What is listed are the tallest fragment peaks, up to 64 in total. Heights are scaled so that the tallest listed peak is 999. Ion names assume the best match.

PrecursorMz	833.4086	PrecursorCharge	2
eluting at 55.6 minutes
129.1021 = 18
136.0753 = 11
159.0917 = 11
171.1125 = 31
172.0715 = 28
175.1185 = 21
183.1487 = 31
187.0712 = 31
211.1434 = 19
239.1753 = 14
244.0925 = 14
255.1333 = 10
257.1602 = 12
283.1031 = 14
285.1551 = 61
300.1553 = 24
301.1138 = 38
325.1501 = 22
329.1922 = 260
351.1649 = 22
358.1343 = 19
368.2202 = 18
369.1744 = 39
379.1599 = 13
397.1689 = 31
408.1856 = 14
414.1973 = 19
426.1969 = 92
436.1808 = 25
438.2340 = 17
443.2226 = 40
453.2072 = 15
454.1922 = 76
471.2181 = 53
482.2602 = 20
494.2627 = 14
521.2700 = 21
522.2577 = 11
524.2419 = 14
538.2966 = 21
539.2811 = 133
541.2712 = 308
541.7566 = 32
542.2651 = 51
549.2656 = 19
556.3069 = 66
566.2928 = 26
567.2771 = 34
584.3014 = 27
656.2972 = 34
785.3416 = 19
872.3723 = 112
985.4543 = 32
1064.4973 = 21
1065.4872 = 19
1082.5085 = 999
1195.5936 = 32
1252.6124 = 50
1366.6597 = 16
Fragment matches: 171.1125 -> b2; 172.0715 -> int(NG); 175.1185 -> y1; 183.1487 -> int(LP-CO); 187.0712 -> int(GE); 211.1434 -> int(LP); 244.0925 -> int(EN); 283.1031 -> int(GEN-H2O); 285.1551 -> int(NGL); 300.1553 -> b3; 301.1138 -> int(GEN); 329.1922 -> y3; 358.1343 -> int(GENG); 397.1689 -> b4-NH3; 414.1973 -> b4; 443.2226 -> a5; 453.2072 -> b5-H2O; 454.1922 -> b5-NH3; 471.2181 -> b5; 524.2419 -> y5-NH3; 541.2712 -> y5; 541.7566 -> y10^2+; 556.3069 -> a6; 566.2928 -> b6-H2O; 567.2771 -> b6-NH3; 584.3014 -> b6; 656.2972 -> y6; 785.3416 -> y7; 872.3723 -> y8; 985.4543 -> y9; 1064.4973 -> y10-H2O; 1065.4872 -> y10-NH3; 1082.5085 -> y10; 1195.5936 -> y11; 1252.6124 -> y12; 1366.6597 -> y13
Peptide: LGENGLPISEDPDGPR [confident]
Precursor error: +1.2 ppm
Bonds covered: 12 of 15
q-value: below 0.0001
Source protein: POZ-, AT hook-, and zinc finger-containing protein 1 (PATZ1, Q9HBE1)
Residues: 331-346
Protein's organism: Homo sapiens
Precursor neutral mass: 1664.803 Da

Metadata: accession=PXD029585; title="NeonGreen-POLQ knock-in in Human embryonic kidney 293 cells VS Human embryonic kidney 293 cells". The specimen is from Homo sapiens. Nuclear extracts (5 mg) immunoprecipitated with mNeonGreen-Trap magnetic agarose beads, on-bead trypsin/LysC digestion, C18 StageTip desalting; label-free nanoLC-MS/MS on Orbitrap Exploris 480. Conditions of this sample: strain: HEK-293T; material: nuclear extract; extract: mNeonGreen-Trap immunoprecipitation. The proteins had been digested by trypsin. Note that the data were acquired on Orbitrap Exploris 480 with HCD fragmentation.